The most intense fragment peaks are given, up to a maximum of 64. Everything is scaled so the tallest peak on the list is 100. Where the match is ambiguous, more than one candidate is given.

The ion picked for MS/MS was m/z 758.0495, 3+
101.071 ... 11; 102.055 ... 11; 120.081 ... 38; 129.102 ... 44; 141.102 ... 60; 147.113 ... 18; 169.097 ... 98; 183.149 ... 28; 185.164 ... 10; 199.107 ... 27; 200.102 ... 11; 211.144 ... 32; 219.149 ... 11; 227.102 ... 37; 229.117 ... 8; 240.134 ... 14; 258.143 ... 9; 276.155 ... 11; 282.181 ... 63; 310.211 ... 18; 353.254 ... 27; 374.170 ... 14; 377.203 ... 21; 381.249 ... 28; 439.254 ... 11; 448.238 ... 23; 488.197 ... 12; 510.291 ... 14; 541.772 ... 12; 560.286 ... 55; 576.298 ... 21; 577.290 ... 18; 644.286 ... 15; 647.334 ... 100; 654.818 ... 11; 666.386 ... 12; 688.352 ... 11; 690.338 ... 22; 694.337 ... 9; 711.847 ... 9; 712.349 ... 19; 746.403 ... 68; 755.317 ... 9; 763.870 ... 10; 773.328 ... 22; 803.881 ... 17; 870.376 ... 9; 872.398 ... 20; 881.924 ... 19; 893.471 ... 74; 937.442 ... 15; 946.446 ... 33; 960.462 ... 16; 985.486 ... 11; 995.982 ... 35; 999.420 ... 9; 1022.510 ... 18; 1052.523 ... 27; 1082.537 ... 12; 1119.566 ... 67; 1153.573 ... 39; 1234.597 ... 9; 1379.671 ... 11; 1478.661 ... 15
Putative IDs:
1) APLVEGVKDEDPEFVAQATEK (99%)
Mods: none
Molecular formula: C100H158N24O36
Monoisotopic mass: 2271.1271 Da
Matched intensity: 86%
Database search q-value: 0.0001
Ion assignments:
101.071 ... 11 <immonium Q>; 102.055 ... 11 <immonium E>; 120.081 ... 38 <immonium F>; 129.102 ... 44 <y1-H2O>; 141.102 ... 60 <a2>; 147.113 ... 18 <y1>; 169.097 ... 98 <b2>; 183.149 ... 28 <int PL-CO>; 185.164 ... 10 <unassigned>; 199.107 ... 27 <int PE-CO>; 200.102 ... 11 <int AQ>; 211.144 ... 32 <int PL>; 219.149 ... 11 <unassigned>; 227.102 ... 37 <int PE>; 229.117 ... 8 <int VE>; 240.134 ... 14 <unassigned>; 258.143 ... 9 <y2-H2O>; 276.155 ... 11 <y2>; 282.181 ... 63 <b3>; 310.211 ... 18 <int PLV>; 353.254 ... 27 <a4>; 374.170 ... 14 <int PEF>; 377.203 ... 21 <y3>; 381.249 ... 28 <b4>; 439.254 ... 11 <int PLVE>; 448.238 ... 23 <y4>; 488.197 ... 12 <int KDED>; 510.291 ... 14 <b5>; 541.772 ... 12 <unassigned>; 560.286 ... 55 <y10²⁺>; 576.298 ... 21 <y5>; 577.290 ... 18 <b11²⁺>; 644.286 ... 15 <unassigned>; 647.334 ... 100 <y6>; 654.818 ... 11 <unassigned>; 666.386 ... 12 <b7>; 688.352 ... 11 <unassigned>; 690.338 ... 22 <b13²⁺>; 694.337 ... 9 <unassigned>; 711.847 ... 9 <unassigned>; 712.349 ... 19 <unassigned>; 746.403 ... 68 <y7>; 755.317 ... 9 <unassigned>; 763.870 ... 10 <b14²⁺>; 773.328 ... 22 <unassigned>; 803.881 ... 17 <y14²⁺>; 870.376 ... 9 <unassigned>; 872.398 ... 20 <unassigned>; 881.924 ... 19 <y16²⁺>; 893.471 ... 74 <y8>; 937.442 ... 15 <y17-H2O²⁺>; 946.446 ... 33 <y17²⁺>; 960.462 ... 16 <unassigned>; 985.486 ... 11 <unassigned>; 995.982 ... 35 <y18²⁺>; 999.420 ... 9 <unassigned>; 1022.510 ... 18 <y9>; 1052.523 ... 27 <y19²⁺>; 1082.537 ... 12 <unassigned>; 1119.566 ... 67 <y10>; 1153.573 ... 39 <b11>; 1234.597 ... 9 <y11>; 1379.671 ... 11 <b13>; 1478.661 ... 15 <y13>

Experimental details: The sample is from Marchantia polymorpha. The sample: run type: fraction series; material: thallus with rhizoids; pooled conditions: Tak-1, Tak-2, Mpfer-1, Mpmri-1; extract: strong cation exchange fractionation; fraction: SCX fraction 6. The peptides come from proteins digested with trypsin. Which instrument and fragmentation? Q Exactive Plus and HCD.